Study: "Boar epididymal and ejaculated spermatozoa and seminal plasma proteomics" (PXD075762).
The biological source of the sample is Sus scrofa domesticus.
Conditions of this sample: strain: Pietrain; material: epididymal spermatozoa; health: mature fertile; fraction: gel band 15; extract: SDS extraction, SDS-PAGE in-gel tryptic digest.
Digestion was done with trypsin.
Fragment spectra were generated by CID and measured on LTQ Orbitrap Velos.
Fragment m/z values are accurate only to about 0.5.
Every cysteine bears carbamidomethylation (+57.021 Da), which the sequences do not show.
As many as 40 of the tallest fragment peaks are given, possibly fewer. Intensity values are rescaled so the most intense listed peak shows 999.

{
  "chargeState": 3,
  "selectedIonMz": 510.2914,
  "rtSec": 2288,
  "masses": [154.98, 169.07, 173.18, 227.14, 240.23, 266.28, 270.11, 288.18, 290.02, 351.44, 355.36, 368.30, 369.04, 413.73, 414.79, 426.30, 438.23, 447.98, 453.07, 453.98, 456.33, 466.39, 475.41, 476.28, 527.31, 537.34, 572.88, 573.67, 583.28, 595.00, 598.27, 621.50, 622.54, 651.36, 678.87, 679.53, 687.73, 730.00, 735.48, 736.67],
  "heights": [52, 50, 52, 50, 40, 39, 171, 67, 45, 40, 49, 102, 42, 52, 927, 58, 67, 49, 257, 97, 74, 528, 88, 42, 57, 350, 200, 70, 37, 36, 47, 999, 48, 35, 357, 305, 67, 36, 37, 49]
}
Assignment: ATDPAAAPVPLPRPR
Chance of being right: 0.99
Lower-ranked matches: -
Modified residues: none
Formula: C68H113N21O19
Theoretical neutral mass: 1527.8522 Da
Matched intensity: 74%
Bonds covered: 7 of 14
Organism: Sus scrofa
Order not shown by the fragments: A1-T2, P8-V9, P10-R15
Interpreted peaks:
173.18: b2
270.11: b3-18
288.18: b3
368.30: y6(2+) or b4-17
414.79: y12(3+)
438.23: b5-18
453.07: y13(3+)
456.33: b5
466.39: y8(2+)
527.31: b6
537.34: y10(2+)
572.88: y11(2+)
598.27: b7
621.50: y12(2+)
678.87: y13(2+)
735.48: y6